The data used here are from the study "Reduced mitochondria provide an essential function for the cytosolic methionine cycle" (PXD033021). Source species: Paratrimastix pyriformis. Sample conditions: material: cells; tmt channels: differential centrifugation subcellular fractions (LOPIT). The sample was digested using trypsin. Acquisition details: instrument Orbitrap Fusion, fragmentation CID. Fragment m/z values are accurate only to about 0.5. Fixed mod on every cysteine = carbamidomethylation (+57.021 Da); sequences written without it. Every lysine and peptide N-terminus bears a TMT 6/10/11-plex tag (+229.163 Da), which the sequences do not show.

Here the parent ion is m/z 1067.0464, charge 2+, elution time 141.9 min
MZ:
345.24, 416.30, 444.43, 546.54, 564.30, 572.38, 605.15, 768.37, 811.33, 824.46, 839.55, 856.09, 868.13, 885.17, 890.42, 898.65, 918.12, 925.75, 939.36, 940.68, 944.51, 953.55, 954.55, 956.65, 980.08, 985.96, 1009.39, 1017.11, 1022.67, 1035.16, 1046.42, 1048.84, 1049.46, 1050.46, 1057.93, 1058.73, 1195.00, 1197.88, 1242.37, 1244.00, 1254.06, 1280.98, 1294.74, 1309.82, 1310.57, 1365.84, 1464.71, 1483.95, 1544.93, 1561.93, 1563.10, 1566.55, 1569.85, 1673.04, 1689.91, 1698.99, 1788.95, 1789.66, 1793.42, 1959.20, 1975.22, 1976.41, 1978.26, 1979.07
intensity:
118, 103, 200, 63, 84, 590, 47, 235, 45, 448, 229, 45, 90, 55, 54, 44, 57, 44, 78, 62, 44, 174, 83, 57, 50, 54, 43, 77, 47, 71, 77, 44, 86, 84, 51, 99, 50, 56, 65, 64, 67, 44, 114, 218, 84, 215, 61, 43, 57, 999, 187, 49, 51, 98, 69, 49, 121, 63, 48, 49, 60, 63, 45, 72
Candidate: DVQPVANIQDMEEFLR
P(correct): 0.99
Competing matches: none
Chemical formula: C90[13C]4H150N23[15N]O30S
Calculated mass: 2132.0775 Da
Error: +0.4 ppm
Intensity explained: 69%
Bond coverage: 12 of 15
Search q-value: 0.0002
Taxon: Paratrimastix pyriformis
Annotation:
* 345.24 = b1
* 416.30 = a2
* 444.43 = b2
* 564.30 = y4
* 572.38 = b3
* 768.37 = b5
* 824.46 = y6
* 839.55 = b6
* 925.75 = a7
* 939.36 = y7
* 953.55 = b7
* 954.55 = b7+i
* 1048.84 = b8-H2O
* 1049.46 = y8-H2O or b8-NH3
* 1294.74 = y10
* 1309.82 = b10
* 1365.84 = y11
* 1464.71 = y12
* 1544.93 = y13-NH3
* 1561.93 = y13
* 1563.10 = y13+i
* 1569.85 = b12
* 1673.04 = y14-NH3
* 1689.91 = y14
* 1698.99 = b13
* 1788.95 = y15
* 1959.20 = b15